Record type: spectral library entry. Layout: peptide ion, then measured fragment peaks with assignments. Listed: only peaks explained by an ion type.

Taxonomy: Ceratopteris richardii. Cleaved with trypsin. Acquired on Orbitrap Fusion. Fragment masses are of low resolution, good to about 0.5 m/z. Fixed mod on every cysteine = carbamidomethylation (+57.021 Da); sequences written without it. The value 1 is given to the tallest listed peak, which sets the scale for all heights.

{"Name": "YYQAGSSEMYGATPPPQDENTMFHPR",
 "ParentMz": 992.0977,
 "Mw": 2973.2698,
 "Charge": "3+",
 "productMz": [455.14,526.22,686.37,783.27,834.01,868.31,883.81,884.44,897.85,979.60,1031.48,1044.83,1153.08,1180.52,1196.68,1224.86,1260.70,1308.42,1309.41,1324.79,1391.47,1409.43,1410.43,1565.73,1566.62],
 "ab": [0.03,0.03,0.10,1.00,0.24,0.05,0.14,0.03,0.14,0.16,0.03,0.09,0.09,0.08,0.17,0.23,0.49,0.07,0.04,0.15,0.15,0.30,0.14,0.06,0.03],
 "ann": ["b3","b4","y11++","y13++","y14++","b8-H2O","y24+++","y7-H2O","y16++","y17++","y8","y18++","y20++","b10","y21++","y22++","y23++","b12","b12 isotope","y24++","b13-H2O or b25-H2O++","b13","b13 isotope","y13","y13 isotope"]}
Assignment confidence: 99%

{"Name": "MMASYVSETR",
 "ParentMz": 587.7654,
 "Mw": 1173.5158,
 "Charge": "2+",
 "productMz": [235.11,263.12,276.19,334.07,405.26,421.36,492.23,493.38,578.88,665.21,683.23,684.20,754.29,755.27,841.39,842.38,894.44,912.35,913.29,1043.47,1044.41],
 "ab": [0.14,0.18,0.14,0.14,0.10,0.14,0.43,0.07,0.57,0.06,0.16,0.06,0.24,0.08,0.37,0.16,0.05,1.00,0.42,0.10,0.08],
 "ann": ["a2","b2","y2","b3","y3","y7++","y4","y4 isotope","parent-H2O++","b6-H2O","b6","b6 isotope","y6","y6 isotope","y7","y7 isotope","y8-H2O","y8","y8 isotope","y9","y9 isotope"]}
Assignment confidence: 99%

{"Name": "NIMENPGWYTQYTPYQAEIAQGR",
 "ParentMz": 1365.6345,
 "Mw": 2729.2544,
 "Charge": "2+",
 "productMz": [744.41,925.38,942.42,1064.75,1105.47,1122.05,1132.50,1133.54,1189.54,1206.45,1233.59,1234.51,1252.03,1316.62,1317.55,1318.57,1334.50,1396.55,1397.59,1480.53,1497.51,1498.59,1524.80,1525.79,1580.69,1581.63,1582.69,1598.55,1599.65,1625.71,1626.65,1788.77,1789.83,1974.93,1986.72],
 "ab": [0.13,0.08,0.08,0.30,0.06,0.08,1.00,0.46,0.05,0.15,0.57,0.33,0.09,0.07,0.11,0.08,0.16,0.32,0.22,0.10,0.27,0.24,0.17,0.11,0.11,0.19,0.10,0.29,0.19,0.46,0.22,0.38,0.18,0.10,0.06],
 "ann": ["y7","b8-NH3","b8","y18++","b9","y19++","y10","y10 isotope","b10-NH3","b10","y11","y11 isotope","y21++","b11-H2O","b11-NH3","b11-NH3 isotope","b11","y12","y12 isotope","b12-NH3","b12","b12 isotope","y13","y13 isotope","b13-H2O","b13-NH3","b13-NH3 isotope","b13","b13 isotope","y14","y14 isotope","y15","y15 isotope","y16","b16"]}
Assignment confidence: 99%